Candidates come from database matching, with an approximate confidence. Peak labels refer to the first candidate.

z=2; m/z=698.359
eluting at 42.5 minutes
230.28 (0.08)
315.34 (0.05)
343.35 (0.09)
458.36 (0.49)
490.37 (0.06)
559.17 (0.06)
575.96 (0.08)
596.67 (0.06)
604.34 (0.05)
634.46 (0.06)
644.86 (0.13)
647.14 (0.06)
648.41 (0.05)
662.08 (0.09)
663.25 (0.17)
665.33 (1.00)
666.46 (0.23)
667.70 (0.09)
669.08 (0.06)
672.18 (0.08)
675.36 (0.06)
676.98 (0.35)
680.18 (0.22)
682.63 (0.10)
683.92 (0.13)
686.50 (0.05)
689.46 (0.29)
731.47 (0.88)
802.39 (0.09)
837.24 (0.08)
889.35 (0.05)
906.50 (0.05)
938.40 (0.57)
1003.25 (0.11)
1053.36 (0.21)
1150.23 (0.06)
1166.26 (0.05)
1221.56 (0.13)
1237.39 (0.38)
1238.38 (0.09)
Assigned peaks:
mz,ion
665.33,y6
837.24,y8 +GD
938.40,y9 +T
1053.36,y10 +D
343.35,b1 +[TMT6plex]-L
458.36,b2 +D
559.17,b3 +T
731.47,b5 +GD
802.39,b6 +A
889.35,b7 +S
1003.25,b8 +N
1221.56,b10 +FA
490.37,y4-NH3
647.14,y6-H2O
648.41,y6-NH3
315.34,a1
689.46,precursor-H2O++
666.46,y6 isotope
Match: [TMT6plex]-LDTGDASNFAR [99%]
Formula: C56[13C]4H95N16[15N]O21 | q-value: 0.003 | Species: Homo sapiens | Stretches of unproven order: G4-D5, F9-A10

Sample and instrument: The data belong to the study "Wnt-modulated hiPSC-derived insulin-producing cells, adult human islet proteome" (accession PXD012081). Taxon: Homo sapiens. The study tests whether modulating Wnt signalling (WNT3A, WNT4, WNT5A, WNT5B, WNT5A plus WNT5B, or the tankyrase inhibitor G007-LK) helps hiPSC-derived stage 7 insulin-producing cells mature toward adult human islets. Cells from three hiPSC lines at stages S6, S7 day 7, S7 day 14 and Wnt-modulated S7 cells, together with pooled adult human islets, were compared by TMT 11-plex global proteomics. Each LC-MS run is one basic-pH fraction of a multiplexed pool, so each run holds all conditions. Sample details: run type: fraction series; material: hiPSC-derived pancreatic endocrine cells and adult pancreatic islets (mixed in TMT pool); extract: basic pH reversed-phase peptide fraction. The enzyme used for digestion was trypsin. Instrument and fragmentation method: Orbitrap Fusion, CID. Fragments were measured at unit resolution, so match them within 0.5 m/z.